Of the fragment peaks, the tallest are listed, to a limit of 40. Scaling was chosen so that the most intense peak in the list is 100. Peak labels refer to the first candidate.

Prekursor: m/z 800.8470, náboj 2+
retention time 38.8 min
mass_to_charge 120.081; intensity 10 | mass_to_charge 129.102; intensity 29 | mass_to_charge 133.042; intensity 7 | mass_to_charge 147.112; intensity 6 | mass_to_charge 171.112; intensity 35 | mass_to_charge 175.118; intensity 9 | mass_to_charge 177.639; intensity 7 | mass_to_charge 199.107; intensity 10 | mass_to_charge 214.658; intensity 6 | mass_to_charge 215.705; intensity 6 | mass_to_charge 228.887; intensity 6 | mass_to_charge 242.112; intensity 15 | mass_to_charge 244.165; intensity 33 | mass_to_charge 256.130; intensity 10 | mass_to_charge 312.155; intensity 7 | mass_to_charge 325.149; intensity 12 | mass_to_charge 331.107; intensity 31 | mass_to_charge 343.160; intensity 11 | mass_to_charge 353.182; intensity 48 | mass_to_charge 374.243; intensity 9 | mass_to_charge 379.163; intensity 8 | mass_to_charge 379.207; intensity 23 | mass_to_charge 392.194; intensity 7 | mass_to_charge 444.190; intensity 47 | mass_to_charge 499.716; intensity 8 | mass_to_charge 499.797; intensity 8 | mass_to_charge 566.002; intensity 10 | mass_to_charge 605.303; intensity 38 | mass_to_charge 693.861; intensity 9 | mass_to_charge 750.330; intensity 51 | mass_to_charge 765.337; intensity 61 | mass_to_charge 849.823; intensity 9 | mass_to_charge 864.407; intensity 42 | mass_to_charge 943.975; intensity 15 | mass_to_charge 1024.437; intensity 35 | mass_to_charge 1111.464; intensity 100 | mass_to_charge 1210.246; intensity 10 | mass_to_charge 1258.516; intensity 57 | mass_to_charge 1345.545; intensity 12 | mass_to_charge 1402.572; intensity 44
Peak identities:
- y1, 175.118
- y3, 379.207
- y5, 605.303
- y6, 765.337
- y7, 864.407
- y8, 1024.437
- y9, 1111.464
- y10, 1258.516
- y11, 1345.545
- y12, 1402.572
- y13++, 750.330
- b2, 199.107
- b3, 256.130
- b4, 343.160
- b4-H2O, 325.149
- a2, 171.112
- int(PGS), 242.112
- int(GSFS), 379.163
- immonium F, 120.081
- immonium C(cam), 133.042
Putative IDs:
1. TPGSFSC[Carbamidomethyl]VC[Carbamidomethyl]PEGFR (very strong)
Chemical formula: C68H101N19O22S2; Cleavages seen: 11 of 13; Protein match: Uromodulin (UMOD, P07911); Position in protein: 86-99; Species: Homo sapiens; Neutral mass: 1599.679 Da; Order not shown by the fragments: P10-E11, G12-F13

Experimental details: This sample is of Homo sapiens origin. Fragmentation method: HCD.